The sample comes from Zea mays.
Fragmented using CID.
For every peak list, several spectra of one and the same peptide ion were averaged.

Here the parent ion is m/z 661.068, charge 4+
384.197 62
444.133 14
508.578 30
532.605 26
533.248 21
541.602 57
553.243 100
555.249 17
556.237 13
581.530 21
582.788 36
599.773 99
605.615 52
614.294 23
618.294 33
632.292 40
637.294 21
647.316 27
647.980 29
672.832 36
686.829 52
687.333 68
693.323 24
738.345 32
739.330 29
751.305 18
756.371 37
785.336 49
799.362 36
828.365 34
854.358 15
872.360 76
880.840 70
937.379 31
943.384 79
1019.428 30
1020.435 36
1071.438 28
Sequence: VFHNITDTHVAHHLFSTMPHYH
Confidence: fairly confident, 90%
Modified residues: none
Chemical formula: C121H169N35O31S
Explained intensity: 48%
Bond coverage: 10 of 21
Stretches of unproven order: V1-H3, N4-D7, T8-H9, H13-L14, T17-M18, P19-H22
Marked peaks:
553.243  y4
785.336  y6
872.360  y7
1019.428  y8
739.330  y12^2
605.615  y15^3
384.197  b3
533.248  b9^2
582.788  b10^2
618.294  b11^2
686.829  b12^2
541.602  b14^3
854.358  y7-18
687.333  b12^2 13C
1020.435  y8 13C